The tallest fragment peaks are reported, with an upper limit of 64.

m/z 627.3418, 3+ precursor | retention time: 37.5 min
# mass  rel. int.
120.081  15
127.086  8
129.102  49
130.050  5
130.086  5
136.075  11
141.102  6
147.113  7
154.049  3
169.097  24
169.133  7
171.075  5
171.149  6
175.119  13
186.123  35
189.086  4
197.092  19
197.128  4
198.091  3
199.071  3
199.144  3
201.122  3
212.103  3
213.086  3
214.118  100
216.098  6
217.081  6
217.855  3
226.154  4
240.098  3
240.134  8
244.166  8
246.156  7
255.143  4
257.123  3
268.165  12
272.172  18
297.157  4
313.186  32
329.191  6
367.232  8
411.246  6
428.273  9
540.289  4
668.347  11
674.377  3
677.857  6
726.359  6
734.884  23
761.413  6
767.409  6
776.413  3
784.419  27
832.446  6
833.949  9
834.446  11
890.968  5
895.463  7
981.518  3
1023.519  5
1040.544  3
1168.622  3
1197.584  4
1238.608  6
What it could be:
1. VNVVNVSQQQVQERPR (0.99)
Elemental formula: C78H134N28O26 | Monoisotopic mass: 1879.0024 Da | Precursor error: +0.6 ppm | Share of listed intensity explained: 59% | Backbone bonds with an ion: 10 of 15 | Protein match: 40S ribosomal protein S17 (Aud_001004, A0A8H3SAC1) | Protein positions: 121-136 | Residues the ladder does not order: V6-S7, Q9-E13
Labelled peaks:
171.149	internal-VV-CO
175.119	y1
186.123	a2
197.092	b2-NH3
199.144	internal-VV
214.118	b2
216.098	internal-SQ
255.143	y2-NH3
257.123	internal-QQ
272.172	y2
313.186	b3
411.246	y3-NH3
428.273	y3
540.289	y4-NH3
668.347	y5-NH3
677.857	y11++
726.359	y12-NH3++
734.884	y12++
767.409	y6-NH3
784.419	y13++
833.949	y14++
834.446	y14++ M+1
890.968	y15++
895.463	y7-NH3
1023.519	y8-NH3
1040.544	y8
1168.622	y9
1238.608	y10-NH3

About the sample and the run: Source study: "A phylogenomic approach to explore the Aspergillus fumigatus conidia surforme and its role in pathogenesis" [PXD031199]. Sample conditions: material: conidial surface peptides (trypsin shaving); medium: potato dextrose agar. Protease for the digest: trypsin. The instrument in this experiment was Q Exactive HF.